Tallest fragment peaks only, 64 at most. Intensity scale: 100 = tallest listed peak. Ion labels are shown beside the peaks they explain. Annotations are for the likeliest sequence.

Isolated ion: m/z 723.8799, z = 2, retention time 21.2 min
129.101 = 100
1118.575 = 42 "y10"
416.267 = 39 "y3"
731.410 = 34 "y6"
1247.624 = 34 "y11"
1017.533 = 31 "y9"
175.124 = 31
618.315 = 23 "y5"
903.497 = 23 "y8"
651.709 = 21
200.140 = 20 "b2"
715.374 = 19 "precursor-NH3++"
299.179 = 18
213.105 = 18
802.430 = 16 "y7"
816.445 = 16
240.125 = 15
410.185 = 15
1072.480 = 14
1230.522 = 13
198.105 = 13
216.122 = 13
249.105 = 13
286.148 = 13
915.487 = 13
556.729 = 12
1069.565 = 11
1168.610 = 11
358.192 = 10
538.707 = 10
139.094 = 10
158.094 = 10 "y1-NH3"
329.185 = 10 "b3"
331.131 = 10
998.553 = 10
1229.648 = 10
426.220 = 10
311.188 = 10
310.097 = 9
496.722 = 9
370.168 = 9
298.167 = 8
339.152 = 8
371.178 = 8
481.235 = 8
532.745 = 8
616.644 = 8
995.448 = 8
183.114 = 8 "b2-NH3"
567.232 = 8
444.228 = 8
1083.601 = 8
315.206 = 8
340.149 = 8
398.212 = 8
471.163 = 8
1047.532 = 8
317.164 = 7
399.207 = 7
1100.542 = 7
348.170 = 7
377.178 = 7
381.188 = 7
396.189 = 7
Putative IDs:
1. AKETNTAISDQIR (confidence 99%)
Mods: none | Formula: C59H103N19O23 | Calculated mass: 1445.7474 Da | Precursor mass error: -1.5 ppm | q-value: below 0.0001 | From protein: Uncharacterized protein (Cgl0535, Q8NSY0) | Order taken from the database: A1-K2, S9-D10, Q11-R13

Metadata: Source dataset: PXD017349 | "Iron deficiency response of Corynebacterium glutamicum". Species of origin: Corynebacterium glutamicum ATCC 13032. The proteins underwent trypsin digestion. Analysis was carried out on TripleTOF 6600.